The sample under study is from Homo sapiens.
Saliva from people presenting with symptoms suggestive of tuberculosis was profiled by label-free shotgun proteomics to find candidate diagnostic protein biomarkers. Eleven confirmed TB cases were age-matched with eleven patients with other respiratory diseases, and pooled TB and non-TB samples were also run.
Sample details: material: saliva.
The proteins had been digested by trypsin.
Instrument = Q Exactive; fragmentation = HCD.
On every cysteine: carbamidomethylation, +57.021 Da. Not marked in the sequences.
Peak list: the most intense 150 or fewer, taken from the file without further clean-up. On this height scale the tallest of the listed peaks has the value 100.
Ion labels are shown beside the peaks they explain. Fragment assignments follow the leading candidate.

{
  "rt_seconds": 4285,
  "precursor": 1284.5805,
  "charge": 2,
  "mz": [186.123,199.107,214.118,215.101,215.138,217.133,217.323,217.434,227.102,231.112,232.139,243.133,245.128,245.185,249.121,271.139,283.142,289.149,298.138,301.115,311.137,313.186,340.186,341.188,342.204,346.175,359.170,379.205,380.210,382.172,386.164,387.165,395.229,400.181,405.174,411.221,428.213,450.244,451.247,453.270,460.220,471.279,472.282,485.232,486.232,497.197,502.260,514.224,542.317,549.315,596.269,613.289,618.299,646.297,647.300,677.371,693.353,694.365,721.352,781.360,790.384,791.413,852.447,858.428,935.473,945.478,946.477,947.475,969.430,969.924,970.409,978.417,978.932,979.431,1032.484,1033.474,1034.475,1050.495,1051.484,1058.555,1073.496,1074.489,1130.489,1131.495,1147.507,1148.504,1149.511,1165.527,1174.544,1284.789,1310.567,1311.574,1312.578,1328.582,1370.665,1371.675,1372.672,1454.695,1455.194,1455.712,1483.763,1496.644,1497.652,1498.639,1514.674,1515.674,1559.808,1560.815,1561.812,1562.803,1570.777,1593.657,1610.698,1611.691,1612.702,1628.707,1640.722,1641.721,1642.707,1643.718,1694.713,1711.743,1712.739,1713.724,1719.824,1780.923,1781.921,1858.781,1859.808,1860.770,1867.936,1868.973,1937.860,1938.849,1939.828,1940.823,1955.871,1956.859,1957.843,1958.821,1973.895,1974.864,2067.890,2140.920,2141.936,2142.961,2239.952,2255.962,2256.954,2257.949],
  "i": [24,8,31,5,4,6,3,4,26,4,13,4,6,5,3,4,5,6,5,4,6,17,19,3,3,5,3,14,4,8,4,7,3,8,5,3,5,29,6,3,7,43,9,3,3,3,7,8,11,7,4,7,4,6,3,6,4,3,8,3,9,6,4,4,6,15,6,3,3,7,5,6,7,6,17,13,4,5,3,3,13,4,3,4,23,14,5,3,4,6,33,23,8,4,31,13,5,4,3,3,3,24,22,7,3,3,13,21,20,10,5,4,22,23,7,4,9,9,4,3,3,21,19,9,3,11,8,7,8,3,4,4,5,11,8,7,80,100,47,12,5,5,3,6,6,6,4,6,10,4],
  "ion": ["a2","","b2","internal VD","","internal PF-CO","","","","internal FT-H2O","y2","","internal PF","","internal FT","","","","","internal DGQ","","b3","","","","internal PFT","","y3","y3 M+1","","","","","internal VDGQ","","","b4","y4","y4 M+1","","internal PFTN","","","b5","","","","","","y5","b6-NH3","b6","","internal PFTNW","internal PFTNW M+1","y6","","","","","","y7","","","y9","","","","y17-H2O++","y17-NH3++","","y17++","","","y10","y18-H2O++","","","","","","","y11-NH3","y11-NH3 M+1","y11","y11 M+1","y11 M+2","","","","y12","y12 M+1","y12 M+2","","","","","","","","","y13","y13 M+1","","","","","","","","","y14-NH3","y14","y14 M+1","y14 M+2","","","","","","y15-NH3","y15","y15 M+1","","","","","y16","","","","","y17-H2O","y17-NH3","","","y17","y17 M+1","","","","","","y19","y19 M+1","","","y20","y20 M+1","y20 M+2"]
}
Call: NVVDGQPFTNWYDN[Ammonia-loss]GSNQVAFGR (moderate)
Precursor neutral mass: 2567.146 Da